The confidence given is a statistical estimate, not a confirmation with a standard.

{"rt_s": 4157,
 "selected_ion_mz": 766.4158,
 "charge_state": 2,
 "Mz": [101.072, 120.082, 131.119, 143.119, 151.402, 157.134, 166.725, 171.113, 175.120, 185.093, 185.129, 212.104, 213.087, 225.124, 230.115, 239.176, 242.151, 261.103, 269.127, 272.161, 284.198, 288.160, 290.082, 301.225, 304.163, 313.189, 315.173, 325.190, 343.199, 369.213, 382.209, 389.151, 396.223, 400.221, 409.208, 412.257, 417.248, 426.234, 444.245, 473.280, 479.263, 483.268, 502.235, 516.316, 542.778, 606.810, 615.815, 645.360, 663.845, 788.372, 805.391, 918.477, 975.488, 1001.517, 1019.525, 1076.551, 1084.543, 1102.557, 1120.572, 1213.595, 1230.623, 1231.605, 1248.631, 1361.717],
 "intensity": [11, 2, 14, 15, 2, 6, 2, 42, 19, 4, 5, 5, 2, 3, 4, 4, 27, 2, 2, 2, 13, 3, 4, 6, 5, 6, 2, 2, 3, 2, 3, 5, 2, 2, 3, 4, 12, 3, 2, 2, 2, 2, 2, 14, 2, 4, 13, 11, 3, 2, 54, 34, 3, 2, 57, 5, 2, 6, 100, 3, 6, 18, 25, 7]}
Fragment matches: 101.072 = imm(Q), 143.119 = a2, 157.134 = internal AL-28, 171.113 = b2, 175.120 = y1, 185.129 = internal AL, 212.104 = internal QT-18, 230.115 = internal QT, 242.151 = internal LQ, 284.198 = b3, 290.082 = internal C[+57.0215]E, 304.163 = y2, 313.189 = internal ALQ, 325.190 = internal LQT-18, 343.199 = internal LQT, 389.151 = internal C[+57.0215]EV, 400.221 = y3-17, 412.257 = b4, 417.248 = y3, 444.245 = internal LQTT, 502.235 = internal IC[+57.0215]EV, 516.316 = y4, 615.815 = y10-18(2+), 645.360 = y5, 805.391 = y6, 918.477 = y7, 1001.517 = y8-18, 1019.525 = y8, 1102.557 = y9-18, 1120.572 = y9, 1230.623 = y10-18, 1231.605 = y10-17, 1248.631 = y10, 1361.717 = y11
Assignment: VALQTTIC[+57.0215]EVLER
How sure: 0.99
PTMs: carbamidomethylation on C8; Calculated monoisotopic mass: 1530.8076 Da; Matched intensity: 85%; Observed mass: 1530.817 Da; Residues whose order the peaks leave open: V1-A2

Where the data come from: The sample was prepared from Homo sapiens. Conditions of this sample: clinical group: histologically normal; time: adult; material: heart; extract: basic reversed-phase peptide fractionation; method: basic reversed-phase fractionation, LTQ Orbitrap Velos; fraction: 23. Fragmentation method: HCD.